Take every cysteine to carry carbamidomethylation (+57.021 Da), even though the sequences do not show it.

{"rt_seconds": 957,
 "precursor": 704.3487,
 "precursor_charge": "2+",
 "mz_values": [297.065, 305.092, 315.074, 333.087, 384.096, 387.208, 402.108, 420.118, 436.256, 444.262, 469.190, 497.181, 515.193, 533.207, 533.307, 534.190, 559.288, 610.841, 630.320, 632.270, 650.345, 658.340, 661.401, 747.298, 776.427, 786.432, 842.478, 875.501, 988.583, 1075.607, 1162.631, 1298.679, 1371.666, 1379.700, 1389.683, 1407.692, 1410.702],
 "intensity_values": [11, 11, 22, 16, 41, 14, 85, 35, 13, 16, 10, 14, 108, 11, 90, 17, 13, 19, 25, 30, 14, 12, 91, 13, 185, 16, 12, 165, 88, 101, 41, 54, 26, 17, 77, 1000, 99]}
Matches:
1. (+27.99)-CGSSLVDKPFAAK: 0.85
2. another sequence or form: 0.15
PTMs: formylation on the N-terminus | Backbone bonds with an ion: 8 of 12 | From protein: Four and a half LIM domains protein 2 (Fhl2, O70433) | Species: Mus musculus | Observed mass: 1406.683 Da | Order not shown by the fragments: C1-G2, F10-K13
Peak assignments: 305.09 is a3; 315.07 is b3-H2O; 333.09 is b3; 402.11 is b4-H2O; 420.12 is b4; 436.26 is y4; 444.26 is internal KPFA; 515.19 is b5-H2O; 533.21 is b5; 533.31 is y5; 632.27 is b6; 661.40 is y6; 747.30 is b7; 776.43 is y7; 875.50 is y8; 988.58 is y9; 1075.61 is y10; 1162.63 is y11; 1407.69 is p

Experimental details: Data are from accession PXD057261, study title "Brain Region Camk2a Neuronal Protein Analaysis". Sample source (organism): Mus musculus. Protease: trypsin. What were the spectra measured on? timsTOF Pro.